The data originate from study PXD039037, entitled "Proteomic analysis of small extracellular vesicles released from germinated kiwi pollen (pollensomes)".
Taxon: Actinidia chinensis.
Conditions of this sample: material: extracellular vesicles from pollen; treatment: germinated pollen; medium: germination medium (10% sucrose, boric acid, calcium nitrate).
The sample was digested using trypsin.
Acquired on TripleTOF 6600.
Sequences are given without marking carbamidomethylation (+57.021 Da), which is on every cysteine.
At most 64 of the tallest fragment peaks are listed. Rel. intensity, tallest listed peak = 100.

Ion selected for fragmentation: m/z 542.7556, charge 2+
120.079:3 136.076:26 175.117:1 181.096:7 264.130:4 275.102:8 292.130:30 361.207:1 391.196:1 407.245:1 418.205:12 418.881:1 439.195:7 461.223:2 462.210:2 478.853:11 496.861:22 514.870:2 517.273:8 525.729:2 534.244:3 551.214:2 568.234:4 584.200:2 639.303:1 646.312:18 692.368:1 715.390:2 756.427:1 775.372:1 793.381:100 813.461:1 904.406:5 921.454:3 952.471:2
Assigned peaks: 120.079 [imm. F], 136.076 [imm. Y], 175.117 [y1], 264.130 [a2], 275.102 [b2-NH3], 292.130 [b2], 461.223 [y8++], 534.244 [precursor-NH3++], 775.372 [y7-H2O], 793.381 [y7], 904.406 [y8-NH3], 921.454 [y8]
Putative peptide: YQADEGVFR
Probability: 85%
Could also be: other, 15%
Formula: C48H69N13O16
Calculated mass: 1083.4985 Da
Matched intensity: 62%
Cleavages seen: 3 of 8
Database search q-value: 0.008
Protein match: THO complex subunit like (CEY00_Acc33427, A0A2R6P571)
Protein's organism: Actinidia chinensis
Stretches of unproven order: A3-F8